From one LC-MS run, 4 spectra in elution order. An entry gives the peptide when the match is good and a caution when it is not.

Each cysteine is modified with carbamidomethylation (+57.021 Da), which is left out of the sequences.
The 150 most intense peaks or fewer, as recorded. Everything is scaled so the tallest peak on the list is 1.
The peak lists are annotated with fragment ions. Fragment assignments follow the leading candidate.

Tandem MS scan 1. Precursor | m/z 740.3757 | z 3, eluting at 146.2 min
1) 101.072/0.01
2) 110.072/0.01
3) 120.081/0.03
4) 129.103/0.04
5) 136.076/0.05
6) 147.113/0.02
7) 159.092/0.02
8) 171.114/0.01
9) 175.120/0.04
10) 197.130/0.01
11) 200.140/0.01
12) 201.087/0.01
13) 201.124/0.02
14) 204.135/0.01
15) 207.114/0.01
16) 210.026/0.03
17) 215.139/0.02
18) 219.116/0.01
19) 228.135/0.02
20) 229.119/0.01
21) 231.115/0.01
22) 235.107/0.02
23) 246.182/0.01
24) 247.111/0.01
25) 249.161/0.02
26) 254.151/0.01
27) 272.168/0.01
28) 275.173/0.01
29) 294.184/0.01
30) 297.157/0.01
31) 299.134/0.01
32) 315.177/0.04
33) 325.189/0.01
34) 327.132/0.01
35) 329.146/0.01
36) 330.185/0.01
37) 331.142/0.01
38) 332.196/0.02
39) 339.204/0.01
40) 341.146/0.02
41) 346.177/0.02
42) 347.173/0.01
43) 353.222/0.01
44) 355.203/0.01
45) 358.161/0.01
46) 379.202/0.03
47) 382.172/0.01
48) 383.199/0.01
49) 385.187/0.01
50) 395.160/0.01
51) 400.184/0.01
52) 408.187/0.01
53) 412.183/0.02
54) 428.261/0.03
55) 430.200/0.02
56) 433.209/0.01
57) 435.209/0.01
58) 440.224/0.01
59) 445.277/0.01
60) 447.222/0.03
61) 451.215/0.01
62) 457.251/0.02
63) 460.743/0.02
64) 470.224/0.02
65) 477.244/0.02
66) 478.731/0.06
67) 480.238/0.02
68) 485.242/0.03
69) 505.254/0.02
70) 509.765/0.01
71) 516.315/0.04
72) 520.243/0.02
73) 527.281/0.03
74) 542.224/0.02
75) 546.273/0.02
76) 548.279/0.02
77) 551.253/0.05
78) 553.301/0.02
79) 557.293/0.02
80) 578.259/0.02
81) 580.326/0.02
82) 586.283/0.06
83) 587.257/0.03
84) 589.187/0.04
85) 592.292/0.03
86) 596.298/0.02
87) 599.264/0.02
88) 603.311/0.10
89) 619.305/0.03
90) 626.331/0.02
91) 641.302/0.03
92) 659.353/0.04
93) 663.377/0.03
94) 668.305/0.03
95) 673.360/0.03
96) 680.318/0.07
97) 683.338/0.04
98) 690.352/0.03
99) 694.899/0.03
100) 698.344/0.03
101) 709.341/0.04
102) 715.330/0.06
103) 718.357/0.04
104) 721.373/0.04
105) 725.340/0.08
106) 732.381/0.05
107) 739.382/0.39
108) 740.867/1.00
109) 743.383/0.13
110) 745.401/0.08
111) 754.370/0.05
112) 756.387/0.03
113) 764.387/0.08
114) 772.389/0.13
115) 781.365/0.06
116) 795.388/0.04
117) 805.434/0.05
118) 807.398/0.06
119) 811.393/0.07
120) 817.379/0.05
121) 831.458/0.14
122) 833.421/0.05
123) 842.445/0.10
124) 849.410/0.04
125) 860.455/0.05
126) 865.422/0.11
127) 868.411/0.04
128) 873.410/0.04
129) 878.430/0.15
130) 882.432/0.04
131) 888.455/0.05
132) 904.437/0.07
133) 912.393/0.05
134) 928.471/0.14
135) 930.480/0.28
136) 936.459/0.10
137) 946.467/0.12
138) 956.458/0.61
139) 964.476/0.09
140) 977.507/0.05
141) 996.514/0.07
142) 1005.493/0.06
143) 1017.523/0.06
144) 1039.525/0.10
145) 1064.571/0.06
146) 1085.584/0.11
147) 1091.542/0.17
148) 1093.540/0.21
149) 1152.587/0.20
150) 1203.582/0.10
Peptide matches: none found

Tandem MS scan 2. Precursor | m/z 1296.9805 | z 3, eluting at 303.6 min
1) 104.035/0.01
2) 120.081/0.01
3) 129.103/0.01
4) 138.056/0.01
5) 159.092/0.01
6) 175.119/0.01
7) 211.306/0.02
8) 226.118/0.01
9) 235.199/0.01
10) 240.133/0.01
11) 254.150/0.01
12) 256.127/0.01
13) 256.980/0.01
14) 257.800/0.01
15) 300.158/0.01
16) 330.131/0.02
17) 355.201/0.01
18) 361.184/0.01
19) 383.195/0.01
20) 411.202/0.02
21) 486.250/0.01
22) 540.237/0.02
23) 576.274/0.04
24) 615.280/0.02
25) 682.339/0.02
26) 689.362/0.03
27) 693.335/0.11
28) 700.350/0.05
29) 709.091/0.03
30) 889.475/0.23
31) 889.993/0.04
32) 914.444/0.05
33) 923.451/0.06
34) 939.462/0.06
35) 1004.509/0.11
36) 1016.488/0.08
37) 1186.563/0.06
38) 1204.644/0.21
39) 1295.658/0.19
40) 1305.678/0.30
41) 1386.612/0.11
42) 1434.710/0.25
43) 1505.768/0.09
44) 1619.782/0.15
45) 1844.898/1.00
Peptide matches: none found
A peptide near this m/z would explain some peaks: EEALKEPAAM[Oxidation]VEAVTATVWPQNAETTVDSLLSQGER, 3+, precursor 1296.31. Ions: y1 175.12, b3 330.13, y3 361.18, y5 576.27, y6 689.36, b6 700.35, y8 889.48, y13 1434.71, y15 1619.78, y17 1844.90

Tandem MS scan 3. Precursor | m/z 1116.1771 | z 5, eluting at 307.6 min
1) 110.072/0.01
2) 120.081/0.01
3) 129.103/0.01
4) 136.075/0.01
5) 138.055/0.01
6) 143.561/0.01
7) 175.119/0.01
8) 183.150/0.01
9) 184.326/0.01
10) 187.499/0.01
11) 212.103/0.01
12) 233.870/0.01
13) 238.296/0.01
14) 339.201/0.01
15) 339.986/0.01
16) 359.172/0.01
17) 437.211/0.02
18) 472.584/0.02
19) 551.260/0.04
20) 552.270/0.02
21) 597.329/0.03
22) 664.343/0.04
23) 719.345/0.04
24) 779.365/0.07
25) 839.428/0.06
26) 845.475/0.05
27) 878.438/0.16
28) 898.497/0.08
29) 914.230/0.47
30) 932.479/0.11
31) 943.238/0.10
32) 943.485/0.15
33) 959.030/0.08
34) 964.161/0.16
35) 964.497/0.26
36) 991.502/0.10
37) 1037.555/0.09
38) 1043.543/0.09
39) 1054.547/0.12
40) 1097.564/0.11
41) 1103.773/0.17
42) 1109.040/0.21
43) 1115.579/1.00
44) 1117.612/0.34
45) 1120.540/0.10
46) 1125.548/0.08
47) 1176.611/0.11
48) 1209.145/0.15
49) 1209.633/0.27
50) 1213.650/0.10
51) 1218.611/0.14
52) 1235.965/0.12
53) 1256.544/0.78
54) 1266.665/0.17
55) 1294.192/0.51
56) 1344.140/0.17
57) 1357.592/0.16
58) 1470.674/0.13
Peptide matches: no reliable match

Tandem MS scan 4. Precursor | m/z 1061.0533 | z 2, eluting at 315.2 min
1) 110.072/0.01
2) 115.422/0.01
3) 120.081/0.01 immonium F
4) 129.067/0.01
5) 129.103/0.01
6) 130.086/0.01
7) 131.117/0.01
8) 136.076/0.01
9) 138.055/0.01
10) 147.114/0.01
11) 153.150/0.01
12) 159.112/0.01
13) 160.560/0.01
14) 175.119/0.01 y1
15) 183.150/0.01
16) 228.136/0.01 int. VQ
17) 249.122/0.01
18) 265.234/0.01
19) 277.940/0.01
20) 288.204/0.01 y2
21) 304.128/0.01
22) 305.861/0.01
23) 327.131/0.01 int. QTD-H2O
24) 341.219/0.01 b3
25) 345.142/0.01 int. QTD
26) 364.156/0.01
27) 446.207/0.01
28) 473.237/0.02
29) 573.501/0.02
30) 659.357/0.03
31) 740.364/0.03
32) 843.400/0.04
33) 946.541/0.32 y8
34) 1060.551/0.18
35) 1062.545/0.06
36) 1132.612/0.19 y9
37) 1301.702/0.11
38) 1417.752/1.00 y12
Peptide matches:
* LVQTDFPSTWPTAFLELR [0.60]

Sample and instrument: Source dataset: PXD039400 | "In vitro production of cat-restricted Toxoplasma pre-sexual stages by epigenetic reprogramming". Species in the dataset: Homo sapiens and Toxoplasma gondii RH. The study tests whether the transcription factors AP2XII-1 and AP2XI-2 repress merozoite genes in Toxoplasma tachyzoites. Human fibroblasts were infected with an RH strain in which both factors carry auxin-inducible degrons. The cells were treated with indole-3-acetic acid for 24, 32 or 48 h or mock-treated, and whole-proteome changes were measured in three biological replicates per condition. The sample: strain: RH AP2XII-1 mAID / AP2XI-2 mAID; material: infected human foreskin fibroblast cells; genotype: AP2XII-1 and AP2XI-2 conditional double knockdown (auxin-inducible degron); treatment: indole-3-acetic acid (AP2 depletion); time: 48 h; medium: DMEM with 10% fetal bovine serum. Cleaved with trypsin. Measurements were performed with Q Exactive HF as the instrument.